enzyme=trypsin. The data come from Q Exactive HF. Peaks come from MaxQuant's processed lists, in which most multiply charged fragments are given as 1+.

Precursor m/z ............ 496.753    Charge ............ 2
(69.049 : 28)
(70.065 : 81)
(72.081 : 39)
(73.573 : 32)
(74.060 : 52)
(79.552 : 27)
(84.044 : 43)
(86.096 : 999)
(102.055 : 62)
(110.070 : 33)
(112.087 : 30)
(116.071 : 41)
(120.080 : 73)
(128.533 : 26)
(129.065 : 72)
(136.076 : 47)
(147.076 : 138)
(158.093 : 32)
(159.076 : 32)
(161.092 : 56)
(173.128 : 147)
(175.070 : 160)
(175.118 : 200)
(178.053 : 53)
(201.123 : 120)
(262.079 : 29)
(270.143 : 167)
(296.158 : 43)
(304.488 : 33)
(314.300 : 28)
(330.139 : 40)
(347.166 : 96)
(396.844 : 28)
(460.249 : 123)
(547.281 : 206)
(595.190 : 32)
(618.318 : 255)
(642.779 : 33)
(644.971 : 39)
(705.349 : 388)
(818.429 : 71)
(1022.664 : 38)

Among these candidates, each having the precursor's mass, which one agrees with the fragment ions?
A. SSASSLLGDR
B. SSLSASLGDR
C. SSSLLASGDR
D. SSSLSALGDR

Selected: B, SSLSASLGDR. Count the b and y ions that match: 5 for A, 8 for B, 5 for C and 6 for D.

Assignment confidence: secure
Interpreted peaks: y1 (175.118), y3 (347.166), y4 (460.249), y5 (547.281), y6 (618.318), y7 (705.349), y8 (818.429), b2 (175.070), y1-NH3 (158.093), y3-NH3 (330.139), b3-H2O (270.143), a2 (147.076), int(SA) (159.076), int(SL-CO) (173.128), int(SL) (201.123), imm L/I (86.096), imm R-NH3 (112.087)